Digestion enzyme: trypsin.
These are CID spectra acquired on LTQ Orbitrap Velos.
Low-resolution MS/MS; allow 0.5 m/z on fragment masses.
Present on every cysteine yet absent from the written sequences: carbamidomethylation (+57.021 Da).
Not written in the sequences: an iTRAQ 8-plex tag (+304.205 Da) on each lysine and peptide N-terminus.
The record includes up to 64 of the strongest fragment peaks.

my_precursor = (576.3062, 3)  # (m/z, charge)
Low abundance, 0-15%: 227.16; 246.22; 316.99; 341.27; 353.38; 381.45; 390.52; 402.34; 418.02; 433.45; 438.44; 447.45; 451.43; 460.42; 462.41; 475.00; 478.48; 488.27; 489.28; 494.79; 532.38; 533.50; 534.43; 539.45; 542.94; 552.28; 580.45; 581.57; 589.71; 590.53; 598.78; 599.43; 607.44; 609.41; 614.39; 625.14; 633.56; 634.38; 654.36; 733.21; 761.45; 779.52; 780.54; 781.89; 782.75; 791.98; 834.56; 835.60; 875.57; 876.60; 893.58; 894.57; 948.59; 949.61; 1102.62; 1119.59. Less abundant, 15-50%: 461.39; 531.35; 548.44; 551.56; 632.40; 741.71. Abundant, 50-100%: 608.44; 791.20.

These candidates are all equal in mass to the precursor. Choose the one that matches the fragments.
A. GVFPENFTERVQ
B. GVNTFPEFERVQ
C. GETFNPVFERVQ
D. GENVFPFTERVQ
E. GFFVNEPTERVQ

It is A, GVFPENFTERVQ. Tally of matched b and y ions: 16 for A, 7 for B, 6 for C, 12 for D and 8 for E.

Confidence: 0.99
Ions assigned: 246.22 y2 | 390.52 y6(2+) | 402.34 y3 | 447.45 y7(2+) | 461.39 b2 | 462.41 b2 iso1 | 475.00 b6(2+) | 531.35 y4 | 532.38 y4 iso1 | 548.44 b7(2+) | 551.56 y9-18(2+) | 608.44 b3 | 609.41 b3 iso1 | 614.39 y5-18 | 632.40 y5 | 633.56 y5 iso1 | 741.71 b10(2+) | 761.45 y6-18 | 779.52 y6 | 780.54 y6 iso1 | 791.20 b11(2+) | 834.56 b5 | 835.60 b5 iso1 | 893.58 y7 | 894.57 y7 iso1 | 948.59 b6 | 949.61 b6 iso1 | 1119.59 y9